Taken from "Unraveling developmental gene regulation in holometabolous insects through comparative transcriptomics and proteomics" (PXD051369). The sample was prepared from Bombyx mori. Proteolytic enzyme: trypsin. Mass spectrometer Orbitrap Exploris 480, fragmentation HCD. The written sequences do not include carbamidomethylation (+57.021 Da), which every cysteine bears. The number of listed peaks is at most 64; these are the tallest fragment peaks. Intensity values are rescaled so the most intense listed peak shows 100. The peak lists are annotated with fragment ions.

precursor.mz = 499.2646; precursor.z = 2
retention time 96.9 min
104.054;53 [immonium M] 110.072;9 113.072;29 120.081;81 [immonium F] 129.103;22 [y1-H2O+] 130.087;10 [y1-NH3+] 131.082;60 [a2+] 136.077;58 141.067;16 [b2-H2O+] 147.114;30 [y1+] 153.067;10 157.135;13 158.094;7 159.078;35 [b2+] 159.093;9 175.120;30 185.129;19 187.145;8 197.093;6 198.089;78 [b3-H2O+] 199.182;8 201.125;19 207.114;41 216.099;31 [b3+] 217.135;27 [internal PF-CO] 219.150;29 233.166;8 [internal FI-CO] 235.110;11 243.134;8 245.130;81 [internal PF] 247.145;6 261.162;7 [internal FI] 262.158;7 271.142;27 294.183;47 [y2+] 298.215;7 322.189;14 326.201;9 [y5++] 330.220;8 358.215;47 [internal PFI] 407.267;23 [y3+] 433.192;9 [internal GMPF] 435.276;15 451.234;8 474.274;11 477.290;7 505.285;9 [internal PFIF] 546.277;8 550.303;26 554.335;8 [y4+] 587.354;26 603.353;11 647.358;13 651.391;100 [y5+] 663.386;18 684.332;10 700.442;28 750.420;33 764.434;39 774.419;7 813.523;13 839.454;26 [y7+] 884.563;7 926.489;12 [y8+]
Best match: ASGMPFIFK (99%)
Chemical formula: C48H72N10O11S | Calculated monoisotopic mass: 996.5103 Da | Mass error: +4.4 ppm | Share of listed intensity explained: 56% | Cleavages seen: 8 of 8 | Peptide ends: one end was not made by the enzyme